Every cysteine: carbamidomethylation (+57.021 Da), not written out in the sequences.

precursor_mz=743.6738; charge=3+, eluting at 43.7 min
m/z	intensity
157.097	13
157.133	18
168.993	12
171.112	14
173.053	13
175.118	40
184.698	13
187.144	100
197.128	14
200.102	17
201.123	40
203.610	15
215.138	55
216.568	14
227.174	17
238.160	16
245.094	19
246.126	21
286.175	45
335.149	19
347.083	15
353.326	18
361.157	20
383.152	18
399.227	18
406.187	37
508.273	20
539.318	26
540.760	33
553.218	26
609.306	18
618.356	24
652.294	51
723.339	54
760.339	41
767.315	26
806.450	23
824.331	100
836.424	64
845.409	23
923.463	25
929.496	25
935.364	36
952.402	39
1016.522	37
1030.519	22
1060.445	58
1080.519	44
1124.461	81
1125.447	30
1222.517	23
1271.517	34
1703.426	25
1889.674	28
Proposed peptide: TLAAQSLCIFGDQGDVM[Oxidation]ACR (99%)
Modifications: oxidation on M17 | Formula: C91H149N27O32S3 | Cleavages seen: 13 of 19 | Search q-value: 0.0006 | Source protein: Pyruvate:ferredoxin oxidoreductase (nifJ, E6MEU9) | Residues: 120-139 | Stretches of unproven order: T1-L2, A4-C8, G11-D12
Peaks accounted for: {"175.118": "y1", "187.144": "a2", "197.128": "b2-H2O", "200.102": "AQ internal", "201.123": "SL internal", "215.138": "b2", "286.175": "b3", "335.149": "y2", "406.187": "y3", "553.218": "y4", "652.294": "y5", "760.339": "y7-CH4SO", "767.315": "y6", "824.331": "y7", "845.409": "b8", "935.364": "y8-NH3", "952.402": "y8", "1060.445": "y10-CH4SO", "1124.461": "y10", "1271.517": "y11"}

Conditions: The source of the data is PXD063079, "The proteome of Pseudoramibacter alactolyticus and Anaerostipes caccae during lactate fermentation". Species in the dataset: Anaerostipes caccae and Pseudoramibacter alactolyticus. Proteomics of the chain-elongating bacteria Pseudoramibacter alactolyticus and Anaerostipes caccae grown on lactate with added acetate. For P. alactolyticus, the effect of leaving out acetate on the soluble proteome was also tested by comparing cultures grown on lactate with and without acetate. Proteolysis was carried out with trypsin. Spectra were acquired by HCD fragmentation; the instrument was Q Exactive.